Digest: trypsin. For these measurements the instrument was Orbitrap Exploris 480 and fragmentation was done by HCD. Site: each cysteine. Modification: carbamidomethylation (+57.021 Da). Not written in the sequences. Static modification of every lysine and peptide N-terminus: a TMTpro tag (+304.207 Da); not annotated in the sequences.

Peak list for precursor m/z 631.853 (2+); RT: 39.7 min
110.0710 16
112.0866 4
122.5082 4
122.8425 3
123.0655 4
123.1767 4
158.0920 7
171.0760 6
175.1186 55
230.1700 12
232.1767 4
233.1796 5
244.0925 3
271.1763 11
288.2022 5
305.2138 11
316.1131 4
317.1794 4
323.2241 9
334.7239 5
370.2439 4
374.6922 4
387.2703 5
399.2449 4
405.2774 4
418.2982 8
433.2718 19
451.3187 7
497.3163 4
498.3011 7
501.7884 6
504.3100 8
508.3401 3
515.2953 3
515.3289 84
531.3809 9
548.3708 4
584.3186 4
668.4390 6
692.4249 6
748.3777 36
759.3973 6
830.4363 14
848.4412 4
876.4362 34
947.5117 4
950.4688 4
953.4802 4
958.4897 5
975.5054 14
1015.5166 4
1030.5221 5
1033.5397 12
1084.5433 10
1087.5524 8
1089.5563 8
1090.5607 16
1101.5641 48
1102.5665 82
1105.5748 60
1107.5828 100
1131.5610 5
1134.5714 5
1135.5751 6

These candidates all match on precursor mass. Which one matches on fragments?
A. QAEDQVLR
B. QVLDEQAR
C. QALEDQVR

QAEDQVLR, labeled A. Number of matched b and y ions: 11 for A, 3 for B and 5 for C.

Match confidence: 0.99
Ion assignments:
  515.3289 y4
  175.1186 y1
  748.3777 b4
  876.4362 b5
  433.2718 b1
  975.5054 b6
  830.4363 y7
  305.2138 intact tag
  271.1763 y2-NH3
  504.3100 b2
  498.3011 y4-NH3
  158.0920 y1-NH3
  759.3973 y6
  288.2022 y2
  387.2703 y3
  405.2774 a1
  848.4412 a5
  316.1131 internal AED
  112.0866 imm. R-NH3
  497.3163 y4-H2O
  947.5117 a6
  370.2439 y3-NH3